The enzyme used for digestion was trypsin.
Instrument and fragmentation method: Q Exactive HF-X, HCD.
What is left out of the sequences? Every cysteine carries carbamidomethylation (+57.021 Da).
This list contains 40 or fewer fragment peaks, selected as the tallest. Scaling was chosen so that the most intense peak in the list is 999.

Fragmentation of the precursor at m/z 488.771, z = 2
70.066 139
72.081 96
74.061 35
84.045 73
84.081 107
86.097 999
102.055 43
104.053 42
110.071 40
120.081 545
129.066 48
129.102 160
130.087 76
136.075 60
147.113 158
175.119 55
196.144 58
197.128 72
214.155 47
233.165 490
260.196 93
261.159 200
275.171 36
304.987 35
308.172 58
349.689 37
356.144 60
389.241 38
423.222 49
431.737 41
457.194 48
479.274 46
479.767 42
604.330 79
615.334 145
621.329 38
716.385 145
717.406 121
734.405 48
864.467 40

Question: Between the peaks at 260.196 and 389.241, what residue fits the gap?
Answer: The match is glutamate (E): gap 129.045, residue mass 129.043.

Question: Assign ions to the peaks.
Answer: 70.066 imm(P); 74.061 imm(T); 84.045 imm(E-H2O); 84.081 imm(K-NH3); 86.097 imm(L/I); 102.055 imm(E); 120.081 imm(F); 129.102 y1-H2O; 130.087 y1-NH3; 147.113 y1; 233.165 a2; 260.196 y2; 261.159 b2; 308.172 y5^2; 349.689 y6-H2O^2; 356.144 int. PEE; 389.241 y3; 423.222 y7-H2O^2; 457.194 int. TPEE; 479.767 prec-H2O^2; 615.334 y5; 716.385 y6

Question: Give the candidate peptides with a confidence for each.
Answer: LFTPEEIK - near certain, 99%